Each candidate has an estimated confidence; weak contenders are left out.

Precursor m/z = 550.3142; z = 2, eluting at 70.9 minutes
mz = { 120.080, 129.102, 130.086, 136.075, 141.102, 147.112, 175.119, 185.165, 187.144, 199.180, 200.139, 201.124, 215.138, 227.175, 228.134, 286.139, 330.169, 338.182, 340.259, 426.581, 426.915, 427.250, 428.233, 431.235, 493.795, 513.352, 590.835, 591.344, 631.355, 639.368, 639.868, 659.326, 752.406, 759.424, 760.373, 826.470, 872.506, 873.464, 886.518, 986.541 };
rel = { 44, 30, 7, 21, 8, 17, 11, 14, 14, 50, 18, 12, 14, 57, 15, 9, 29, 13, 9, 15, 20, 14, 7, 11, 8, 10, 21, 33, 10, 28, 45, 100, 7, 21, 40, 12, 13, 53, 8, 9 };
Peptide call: ILLTPMAAGGR 0.99
Elemental formula: C48H86N14O13S
Calculated mass: 1098.6219 Da
Precursor error: -7.4 ppm
Bonds covered: 6 of 10
Observed mass: 1098.614 Da
Interpreted peaks: y1 175.119; internal-LT-CO 187.144; a2 199.180; internal-LT 215.138; b2 227.175; y7^2+ 330.169; b3 340.259; y5 431.235; y7 659.326; y8 760.373; y9 873.464; y10 986.541

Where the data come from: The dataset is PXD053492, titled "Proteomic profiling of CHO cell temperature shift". Species of origin: Cricetulus griseus. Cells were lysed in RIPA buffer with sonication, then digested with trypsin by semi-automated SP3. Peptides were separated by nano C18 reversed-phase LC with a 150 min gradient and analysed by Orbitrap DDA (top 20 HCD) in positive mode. Sample conditions: strain: CHO-K1 (monoclonal antibody producing); material: cells; medium: SFM-II; treatment: temperature shift to 31 °C. Peptides were produced with trypsin as the protease. Which instrument and fragmentation? Orbitrap Eclipse and HCD.